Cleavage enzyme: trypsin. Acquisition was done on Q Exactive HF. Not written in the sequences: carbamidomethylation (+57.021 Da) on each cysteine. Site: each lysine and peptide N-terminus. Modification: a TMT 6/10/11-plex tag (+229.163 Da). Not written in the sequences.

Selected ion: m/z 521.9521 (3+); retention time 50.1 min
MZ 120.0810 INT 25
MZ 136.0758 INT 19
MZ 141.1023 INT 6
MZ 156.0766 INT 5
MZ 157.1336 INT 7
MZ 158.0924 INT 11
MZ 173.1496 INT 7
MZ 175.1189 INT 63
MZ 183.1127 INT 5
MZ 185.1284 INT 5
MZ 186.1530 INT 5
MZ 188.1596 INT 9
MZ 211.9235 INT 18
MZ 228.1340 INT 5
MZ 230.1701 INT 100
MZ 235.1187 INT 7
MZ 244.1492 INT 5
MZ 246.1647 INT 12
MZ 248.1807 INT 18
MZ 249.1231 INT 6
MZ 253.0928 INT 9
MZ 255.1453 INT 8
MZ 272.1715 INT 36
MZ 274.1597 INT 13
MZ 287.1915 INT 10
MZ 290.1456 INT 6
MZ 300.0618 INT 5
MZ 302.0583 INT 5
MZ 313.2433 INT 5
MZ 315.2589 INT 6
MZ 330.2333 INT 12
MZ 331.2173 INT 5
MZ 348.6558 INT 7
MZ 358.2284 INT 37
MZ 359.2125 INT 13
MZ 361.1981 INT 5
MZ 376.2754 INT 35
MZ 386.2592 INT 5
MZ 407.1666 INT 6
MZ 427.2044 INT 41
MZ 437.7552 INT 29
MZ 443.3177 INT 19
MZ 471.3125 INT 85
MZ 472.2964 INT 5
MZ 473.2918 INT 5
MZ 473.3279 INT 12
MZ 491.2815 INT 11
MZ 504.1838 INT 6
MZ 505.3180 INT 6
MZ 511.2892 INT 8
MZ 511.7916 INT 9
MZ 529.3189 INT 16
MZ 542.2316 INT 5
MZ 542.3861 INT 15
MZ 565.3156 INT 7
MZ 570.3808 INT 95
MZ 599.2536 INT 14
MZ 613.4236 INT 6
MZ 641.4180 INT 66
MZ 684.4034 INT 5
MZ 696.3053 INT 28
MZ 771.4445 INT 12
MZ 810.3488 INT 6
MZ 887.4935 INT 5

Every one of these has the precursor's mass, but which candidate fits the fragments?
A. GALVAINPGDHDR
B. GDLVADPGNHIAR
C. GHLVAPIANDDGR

The peptide is GALVAINPGDHDR (A). Series b and y, matched ions: 13 for A, 2 for B and 2 for C.

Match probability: 99%
Fragment ions: 175.1189 (y1) | 290.1456 (y2) | 427.2044 (y3) | 542.2316 (y4) | 599.2536 (y5) | 696.3053 (y6) | 348.6558 (y6²⁺) | 810.3488 (y7) | 287.1915 (b1) | 358.2284 (b2) | 471.3125 (b3) | 570.3808 (b4) | 641.4180 (b5) | 158.0924 (y1-NH3) | 330.2333 (a2) | 443.3177 (a3) | 542.3861 (a4) | 613.4236 (a5) | 157.1336 (internal-AL-CO) | 185.1284 (internal-AL) | 228.1340 (internal-IN) | 253.0928 (internal-DH) | 407.1666 (internal-PGDH) | 230.1701 (tag ion)